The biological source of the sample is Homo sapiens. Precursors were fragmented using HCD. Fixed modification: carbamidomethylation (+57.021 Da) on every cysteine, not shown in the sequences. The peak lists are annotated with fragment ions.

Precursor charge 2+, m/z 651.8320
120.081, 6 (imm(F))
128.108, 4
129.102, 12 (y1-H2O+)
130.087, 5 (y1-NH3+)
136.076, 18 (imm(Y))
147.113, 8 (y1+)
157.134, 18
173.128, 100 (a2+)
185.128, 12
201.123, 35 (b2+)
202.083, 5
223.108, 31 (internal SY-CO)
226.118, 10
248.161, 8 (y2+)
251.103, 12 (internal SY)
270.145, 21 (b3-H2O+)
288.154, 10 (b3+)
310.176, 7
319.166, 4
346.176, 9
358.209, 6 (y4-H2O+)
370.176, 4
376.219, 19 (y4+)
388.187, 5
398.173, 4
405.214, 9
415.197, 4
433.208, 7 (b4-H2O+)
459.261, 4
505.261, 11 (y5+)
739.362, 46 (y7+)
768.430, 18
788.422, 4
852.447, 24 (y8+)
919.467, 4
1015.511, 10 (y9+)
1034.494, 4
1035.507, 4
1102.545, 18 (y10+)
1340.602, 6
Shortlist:
1. SLSYLSFEGATK, probability 99%
Bond coverage: 8 of 11
From protein: Exosome complex component RRP40 (EXOSC3, Q9NQT5)
Species: Homo sapiens
Measured neutral mass: 1301.649 Da
Residues the ladder does not order: S1-L2, S6-F7, G9-A10